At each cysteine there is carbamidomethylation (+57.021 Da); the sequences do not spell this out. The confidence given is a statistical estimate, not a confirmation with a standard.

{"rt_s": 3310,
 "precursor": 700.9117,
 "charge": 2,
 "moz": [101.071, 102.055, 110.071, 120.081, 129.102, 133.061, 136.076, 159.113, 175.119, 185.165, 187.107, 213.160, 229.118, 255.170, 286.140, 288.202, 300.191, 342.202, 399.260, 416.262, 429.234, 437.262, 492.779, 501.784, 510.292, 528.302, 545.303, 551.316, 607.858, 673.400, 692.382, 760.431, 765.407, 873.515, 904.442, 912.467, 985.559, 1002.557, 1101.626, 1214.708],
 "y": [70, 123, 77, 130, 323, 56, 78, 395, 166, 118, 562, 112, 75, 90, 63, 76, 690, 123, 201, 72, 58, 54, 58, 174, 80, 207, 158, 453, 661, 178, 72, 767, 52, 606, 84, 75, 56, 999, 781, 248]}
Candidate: SVIVEISKEQIR (prob. 0.99)
Calculated mass: 1399.8035 Da; Intensity explained: 88%; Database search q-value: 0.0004; Precursor neutral mass: 1399.809 Da; Residues whose order the peaks leave open: S1-V2
Fragment matches: [(1002.557, "y8"), (1101.626, "y9"), (760.431, "y6"), (300.191, "b3"), (607.858, "y10^2"), (873.515, "y7"), (187.107, "b2"), (551.316, "y9^2"), (159.113, "a2"), (1214.708, "y10"), (528.302, "b5"), (399.260, "b4"), (673.400, "y5"), (501.784, "y8^2"), (175.119, "y1"), (545.303, "y4"), (342.202, "internal-IVE"), (102.055, "immonium E"), (185.165, "internal-VI-CO"), (213.160, "internal-VI"), (510.292, "b5-H2O"), (288.202, "y2"), (229.118, "internal-VE"), (416.262, "y3"), (101.071, "immonium Q"), (492.779, "y8-H2O^2"), (429.234, "internal-VEIS"), (985.559, "b9"), (437.262, "y7^2")]

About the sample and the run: Sample details: material: tempeh; extract: SDS lysate, S-Trap tryptic peptides. Proteins were digested with trypsin. Data were collected with HCD fragmentation on Orbitrap Exploris 480.